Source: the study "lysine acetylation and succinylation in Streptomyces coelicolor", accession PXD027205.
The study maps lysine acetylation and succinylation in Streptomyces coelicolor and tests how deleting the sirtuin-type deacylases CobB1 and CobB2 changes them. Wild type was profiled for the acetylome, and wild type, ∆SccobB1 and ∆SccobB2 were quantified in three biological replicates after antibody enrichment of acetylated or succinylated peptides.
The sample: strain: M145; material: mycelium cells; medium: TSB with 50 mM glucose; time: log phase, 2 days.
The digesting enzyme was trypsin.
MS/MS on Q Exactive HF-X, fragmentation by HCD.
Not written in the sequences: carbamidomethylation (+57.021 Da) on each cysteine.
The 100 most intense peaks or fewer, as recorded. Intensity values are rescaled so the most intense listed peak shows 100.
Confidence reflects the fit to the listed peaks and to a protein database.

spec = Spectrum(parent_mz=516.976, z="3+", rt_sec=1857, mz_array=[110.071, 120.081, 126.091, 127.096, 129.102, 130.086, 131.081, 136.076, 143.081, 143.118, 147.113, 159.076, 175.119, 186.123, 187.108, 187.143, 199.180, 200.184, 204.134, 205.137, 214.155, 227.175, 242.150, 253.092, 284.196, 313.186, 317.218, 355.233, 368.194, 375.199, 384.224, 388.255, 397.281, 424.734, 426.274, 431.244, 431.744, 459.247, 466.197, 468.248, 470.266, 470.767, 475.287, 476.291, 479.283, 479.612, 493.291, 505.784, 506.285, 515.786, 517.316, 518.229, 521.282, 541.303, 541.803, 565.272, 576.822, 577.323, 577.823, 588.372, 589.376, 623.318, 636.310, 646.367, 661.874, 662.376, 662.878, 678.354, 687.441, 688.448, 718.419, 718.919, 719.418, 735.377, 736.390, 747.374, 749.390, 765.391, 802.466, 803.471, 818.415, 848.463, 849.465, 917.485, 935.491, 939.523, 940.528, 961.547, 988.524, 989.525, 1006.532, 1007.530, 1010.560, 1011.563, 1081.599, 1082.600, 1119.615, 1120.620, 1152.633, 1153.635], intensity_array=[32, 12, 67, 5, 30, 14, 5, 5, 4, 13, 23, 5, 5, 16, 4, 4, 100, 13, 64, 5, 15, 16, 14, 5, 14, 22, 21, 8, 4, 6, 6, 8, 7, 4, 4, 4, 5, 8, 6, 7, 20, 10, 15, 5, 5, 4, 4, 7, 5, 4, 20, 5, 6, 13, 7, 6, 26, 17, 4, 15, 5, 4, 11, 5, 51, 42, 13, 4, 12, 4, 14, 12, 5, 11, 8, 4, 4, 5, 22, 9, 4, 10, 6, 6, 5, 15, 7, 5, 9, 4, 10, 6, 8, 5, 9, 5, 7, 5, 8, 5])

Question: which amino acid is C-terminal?
K = lysine.

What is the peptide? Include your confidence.
IIK[Acetyl]AAAHDVLSALGK [0.99]

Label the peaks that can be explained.
147.113 -> y1 +K; 204.134 -> y2 +G; 317.218 -> y3 +L; 388.255 -> y4 +A; 475.287 -> y5 +S; 588.372 -> y6 +L; 687.441 -> y7 +V; 802.466 -> y8 +D; 939.523 -> y9 +H; 470.266 -> y9++; 1010.560 -> y10 +A; 505.784 -> y10++; 1081.599 -> y11 +A; 541.303 -> y11++; 1152.633 -> y12 +A; 576.822 -> y12++; 661.874 -> y13++ +K[Acetyl]; 718.419 -> y14++ +I; 479.283 -> y14+++; 227.175 -> b2 +II; 397.281 -> b3 +K[Acetyl]; 431.744 -> b8++; 961.547 -> b9 +V; 129.102 -> y1-H2O; 130.086 -> y1-NH3; 186.123 -> y2-H2O; 187.108 -> y2-NH3; 199.180 -> a2; 131.081 -> internal SA-CO; 143.081 -> internal AA; 159.076 -> internal SA; 214.155 -> internal K[Acetyl]A-CO; 242.150 -> internal K[Acetyl]A; 253.092 -> internal HD; 284.196 -> internal IK[Acetyl]; 313.186 -> internal K[Acetyl]AA; 355.233 -> internal IK[Acetyl]A; 384.224 -> internal K[Acetyl]AAA; 426.274 -> internal IK[Acetyl]AA; 110.071 -> imm(H); 126.091 -> imm(K(ac)-NH3); 143.118 -> imm(K(ac)); 127.096 -> imm(K(ac)-NH3) isotope; 200.184 -> a2 isotope; 205.137 -> y2 isotope; 470.767 -> y9++ isotope; 476.291 -> y5 isotope; 506.285 -> y10++ isotope; 541.803 -> y11++ isotope; 577.323 -> y12++ isotope; 577.823 -> y12++ 2nd isotope; 589.376 -> y6 isotope; 662.376 -> y13++ isotope; 662.878 -> y13++ 2nd isotope; 688.448 -> y7 isotope; 718.919 -> y14++ isotope; 719.418 -> y14++ 2nd isotope; 803.471 -> y8 isotope; 940.528 -> y9 isotope; 1011.563 -> y10 isotope; 1082.600 -> y11 isotope; 1153.635 -> y12 isotope